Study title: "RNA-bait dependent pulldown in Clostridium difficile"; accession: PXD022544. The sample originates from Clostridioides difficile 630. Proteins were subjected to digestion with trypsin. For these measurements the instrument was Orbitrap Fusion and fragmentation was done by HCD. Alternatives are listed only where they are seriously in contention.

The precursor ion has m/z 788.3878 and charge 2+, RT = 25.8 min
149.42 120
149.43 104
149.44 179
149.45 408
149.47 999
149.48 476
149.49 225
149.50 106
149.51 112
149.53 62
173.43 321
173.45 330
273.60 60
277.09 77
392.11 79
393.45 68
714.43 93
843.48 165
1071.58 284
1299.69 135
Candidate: M[+15.9949]EDIDIENSLRPK [0.90]
Molecular formula: C65H110N18O25S | Monoisotopic mass: 1574.7610 Da | Precursor error: +0.0 ppm | Matched intensity: 17% | Cleavages seen: 4 of 12 | Protein: Holliday junction branch migration complex subunit RuvB (ruvB, Q183N8) | Residues: 17-29 | Residues whose order the peaks leave open: M1-E2, D3-I4, D5-I6, N8-K13
Peak assignments: 1071.58 is y9 | 843.48 is y7 | 1299.69 is y11 | 714.43 is y6 | 277.09 is b2